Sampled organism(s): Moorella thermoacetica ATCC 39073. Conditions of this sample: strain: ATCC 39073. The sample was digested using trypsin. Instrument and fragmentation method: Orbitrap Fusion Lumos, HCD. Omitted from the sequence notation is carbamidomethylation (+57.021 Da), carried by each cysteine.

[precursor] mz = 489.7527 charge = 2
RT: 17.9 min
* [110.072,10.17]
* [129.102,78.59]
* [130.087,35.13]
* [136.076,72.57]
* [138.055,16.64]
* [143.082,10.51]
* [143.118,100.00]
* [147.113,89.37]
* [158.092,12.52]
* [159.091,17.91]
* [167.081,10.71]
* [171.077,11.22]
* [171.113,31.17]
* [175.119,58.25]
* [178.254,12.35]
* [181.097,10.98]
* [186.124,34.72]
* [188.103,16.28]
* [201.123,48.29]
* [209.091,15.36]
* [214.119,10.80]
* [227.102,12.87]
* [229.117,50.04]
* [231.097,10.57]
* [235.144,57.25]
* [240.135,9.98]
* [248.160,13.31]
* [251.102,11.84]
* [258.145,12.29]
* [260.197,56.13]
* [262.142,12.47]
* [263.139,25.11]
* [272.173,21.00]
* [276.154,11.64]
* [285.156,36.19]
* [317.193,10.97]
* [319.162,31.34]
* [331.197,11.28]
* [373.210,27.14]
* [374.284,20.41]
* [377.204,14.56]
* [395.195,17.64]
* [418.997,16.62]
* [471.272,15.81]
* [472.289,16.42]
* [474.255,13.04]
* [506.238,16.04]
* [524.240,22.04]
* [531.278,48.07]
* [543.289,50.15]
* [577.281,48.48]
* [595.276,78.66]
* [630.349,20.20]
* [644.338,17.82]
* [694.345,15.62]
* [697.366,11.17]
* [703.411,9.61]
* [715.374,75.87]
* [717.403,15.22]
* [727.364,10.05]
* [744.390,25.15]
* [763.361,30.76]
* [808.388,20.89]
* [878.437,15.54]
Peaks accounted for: 147.113 is y1 +K, 248.160 is y2 +T, 395.195 is y3 +M(ox), 524.240 is y4 +E, 595.276 is y5 +A, 694.345 is y6 +V, 808.388 is y7 +N, 171.113 is b2 +GL, 285.156 is b3 +N, 129.102 is y1-18, 130.087 is y1-17, 331.197 is y3-64, 531.278 is y5-64, 630.349 is y6-64, 744.390 is y7-64, 143.118 is a2
Candidate: GLNVAEM(ox)TK
Reliability: 99%
Mods: oxidation on M7 | Calculated monoisotopic mass: 977.4852 Da | Precursor mass error: +5.8 ppm
Further peaks fit a co-eluting peptide: VYATPEAAR, 2+, precursor 489.26. Ions: 175.119 is y1, 263.139 is b2, 317.193 is y3, 543.289 is y5, 644.338 is y6, 715.374 is y7, 878.437 is y8